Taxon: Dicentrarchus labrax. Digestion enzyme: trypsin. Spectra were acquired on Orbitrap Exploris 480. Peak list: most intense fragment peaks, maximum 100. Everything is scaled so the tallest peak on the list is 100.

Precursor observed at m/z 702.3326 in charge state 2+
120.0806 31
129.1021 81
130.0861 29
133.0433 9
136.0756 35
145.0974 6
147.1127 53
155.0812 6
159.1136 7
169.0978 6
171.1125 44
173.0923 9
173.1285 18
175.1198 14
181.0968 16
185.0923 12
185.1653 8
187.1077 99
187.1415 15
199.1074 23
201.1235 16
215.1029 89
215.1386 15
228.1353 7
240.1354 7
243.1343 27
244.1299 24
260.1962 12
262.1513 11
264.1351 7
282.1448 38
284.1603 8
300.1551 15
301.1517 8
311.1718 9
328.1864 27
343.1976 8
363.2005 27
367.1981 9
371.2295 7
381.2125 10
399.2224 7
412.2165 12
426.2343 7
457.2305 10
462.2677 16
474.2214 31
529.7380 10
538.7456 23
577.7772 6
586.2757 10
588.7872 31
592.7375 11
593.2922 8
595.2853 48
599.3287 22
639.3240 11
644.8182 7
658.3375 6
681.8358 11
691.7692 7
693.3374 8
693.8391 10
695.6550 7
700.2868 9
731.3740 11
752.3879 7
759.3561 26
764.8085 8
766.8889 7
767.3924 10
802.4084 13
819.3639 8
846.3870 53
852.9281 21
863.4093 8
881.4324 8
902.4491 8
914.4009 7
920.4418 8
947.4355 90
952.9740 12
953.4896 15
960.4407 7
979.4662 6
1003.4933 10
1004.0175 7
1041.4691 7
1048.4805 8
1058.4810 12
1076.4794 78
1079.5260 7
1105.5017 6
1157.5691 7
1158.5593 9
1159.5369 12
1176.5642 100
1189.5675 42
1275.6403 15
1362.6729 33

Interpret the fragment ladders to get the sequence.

From precursor m/z 702.3326 and charge 2+, the neutral mass comes to 1402.651 Da.

y ions read from the C-terminal end; the starting point is water plus a proton (19.018):
y1 175.1198: +156.1020 = R
y2 262.1513: +87.0315 = S
y3 363.2005: +101.0492 = T
y4 462.2677: +99.0672 = V
y5 599.3287: +137.0610 = H
y6 759.3561: +160.0274 = C(+57.02)
y7 846.3870: +87.0309 = S
y8 947.4355: +101.0485 = T
y9 1076.4794: +129.0439 = E
y10 1189.5675: +113.0881 = L/I
Delta mass, final y ion to intact peptide (MH+): 214.09 = possibly D + V (order not shown)

b fragments, read from the N-terminus, starting with one proton (1.007):
b2 215.1029: +214.0956 = possibly D + V (order not shown)
b3 328.1864: +113.0835 = L/I
b4 457.2305: +129.0441 = E
b? 1041.4691: +584.2386 = a gap that this step does not resolve
MH+ - H2O - last b ion: 344.18 = a gap that this step does not resolve

Result: <214.0956>LETSC(+57.02)HVTSR, incomplete where a mass is shown. Mass does not tell L from I, so L stands for either.

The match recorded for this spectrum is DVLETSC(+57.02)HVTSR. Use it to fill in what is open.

DV accounts for the 214.0956 gap (calc. 214.095).
The peptide's calculated mass is 1402.651 Da.

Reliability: 99%
Peak identities: imm C(cam) 133.0433, y1 175.1198, a2 187.1077, b2 215.1029, y2 262.1513, b3 328.1864, y3 363.2005, b4 457.2305, y4 462.2677, y8++ 474.2214, y9-H2O++ 529.7380, y9++ 538.7456, y10-H2O++ 586.2757, y10++ 595.2853, y5 599.3287, y11++ 644.8182, precursor-H2O++ 693.3374, precursor-H2O++ M+1 693.8391, y6 759.3561, y7 846.3870, y8 947.4355, b9 1041.4691, y9-H2O 1058.4810, y9 1076.4794, y10 1189.5675